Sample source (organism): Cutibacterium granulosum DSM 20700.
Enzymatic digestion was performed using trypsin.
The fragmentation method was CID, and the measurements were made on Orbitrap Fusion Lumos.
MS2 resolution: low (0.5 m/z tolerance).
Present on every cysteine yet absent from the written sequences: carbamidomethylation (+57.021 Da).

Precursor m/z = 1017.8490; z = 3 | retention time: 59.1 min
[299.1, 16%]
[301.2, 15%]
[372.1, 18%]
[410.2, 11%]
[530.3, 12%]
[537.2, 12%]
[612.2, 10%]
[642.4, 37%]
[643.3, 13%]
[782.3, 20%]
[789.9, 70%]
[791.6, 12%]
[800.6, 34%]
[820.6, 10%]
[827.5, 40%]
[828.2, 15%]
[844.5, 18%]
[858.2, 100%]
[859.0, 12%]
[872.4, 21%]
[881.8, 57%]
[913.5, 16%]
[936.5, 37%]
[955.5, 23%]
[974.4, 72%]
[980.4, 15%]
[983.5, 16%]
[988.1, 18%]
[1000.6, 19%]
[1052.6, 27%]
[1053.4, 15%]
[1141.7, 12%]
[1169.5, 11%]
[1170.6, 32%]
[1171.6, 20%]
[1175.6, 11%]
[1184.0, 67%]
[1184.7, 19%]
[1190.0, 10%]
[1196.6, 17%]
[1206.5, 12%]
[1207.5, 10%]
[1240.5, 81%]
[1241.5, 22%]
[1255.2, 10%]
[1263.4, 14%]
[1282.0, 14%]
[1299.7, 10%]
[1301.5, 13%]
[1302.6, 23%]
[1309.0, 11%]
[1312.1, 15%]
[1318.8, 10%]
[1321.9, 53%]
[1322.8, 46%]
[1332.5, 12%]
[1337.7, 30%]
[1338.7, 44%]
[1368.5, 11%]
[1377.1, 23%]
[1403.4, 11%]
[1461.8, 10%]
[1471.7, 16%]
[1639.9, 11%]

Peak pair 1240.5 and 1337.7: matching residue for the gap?
The residue matching the gap of 97.2 is proline (P), residue mass 97.1.

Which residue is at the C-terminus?
Leucine or isoleucine (L/I)

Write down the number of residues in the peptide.
24 residues in total.

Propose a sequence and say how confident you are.
IKREDLAELQQRPHPYEFDLYYDI
Probability correct: 99%

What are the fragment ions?
y3 410.2 | b5 642.4 | b5 M+1 643.3 | b13^2 789.9 | b20^3 827.5 | b14^2 858.2 | b21^3 881.8 | b8 955.5 | b23^3 974.4 | y23^3 980.4 | y15-H2O^2 983.5 | b16^2 988.1 | b17^2 1052.6 | b19^2 1184.0 | b10 1196.6 | y9 1240.5 | y9 M+1 1241.5 | y20^2 1263.4 | y21-H2O^2 1318.8 | b21^2 1321.9 | y10 1337.7 | b22^2 1403.4

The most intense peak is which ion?
The peak at m/z 858.2 comes from b14^2, that is, the first 14 residues (IKREDLAELQQRPH), charge 2+.